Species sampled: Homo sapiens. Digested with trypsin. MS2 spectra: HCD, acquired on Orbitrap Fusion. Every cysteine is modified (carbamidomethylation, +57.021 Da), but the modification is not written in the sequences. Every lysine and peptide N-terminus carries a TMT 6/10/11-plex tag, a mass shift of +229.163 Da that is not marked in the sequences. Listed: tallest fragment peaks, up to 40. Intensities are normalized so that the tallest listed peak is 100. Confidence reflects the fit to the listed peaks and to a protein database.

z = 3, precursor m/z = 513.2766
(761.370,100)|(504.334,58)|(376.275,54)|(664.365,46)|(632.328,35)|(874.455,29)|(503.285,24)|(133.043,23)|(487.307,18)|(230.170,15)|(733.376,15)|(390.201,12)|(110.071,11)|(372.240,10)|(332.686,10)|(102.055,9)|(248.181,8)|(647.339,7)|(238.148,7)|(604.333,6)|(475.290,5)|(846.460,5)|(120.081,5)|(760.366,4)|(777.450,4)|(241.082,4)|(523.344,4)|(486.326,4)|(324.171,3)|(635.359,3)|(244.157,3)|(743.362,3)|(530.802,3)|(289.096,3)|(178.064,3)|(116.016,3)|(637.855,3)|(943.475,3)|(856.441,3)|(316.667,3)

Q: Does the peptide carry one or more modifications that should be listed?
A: None to report.

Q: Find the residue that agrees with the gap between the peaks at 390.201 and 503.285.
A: Gap 113.084: leucine or isoleucine (L/I), residue mass 113.084.

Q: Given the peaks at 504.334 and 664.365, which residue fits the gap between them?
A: The difference is 160.031, which corresponds to cysteine (C) with carbamidomethylation, residue mass 160.031.

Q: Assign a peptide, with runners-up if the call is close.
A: CIEELCQK (very strong)

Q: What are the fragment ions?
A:
376.28	y1
504.33	y2
664.37	y3
332.69	y3^2+
777.45	y4
390.20	b1
503.29	b2
632.33	b3
761.37	b4
874.46	b5
486.33	y2-H2O
487.31	y2-NH3
244.16	y2-NH3^2+
647.34	y3-NH3
324.17	y3-NH3^2+
743.36	b4-H2O
856.44	b5-H2O
475.29	a2
604.33	a3
733.38	a4
846.46	a5
289.10	int CQ
102.06	immonium E
133.04	immonium C(cam)
230.17	cleaved tag

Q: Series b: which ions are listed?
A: b1, b2, b3, b4 and b5.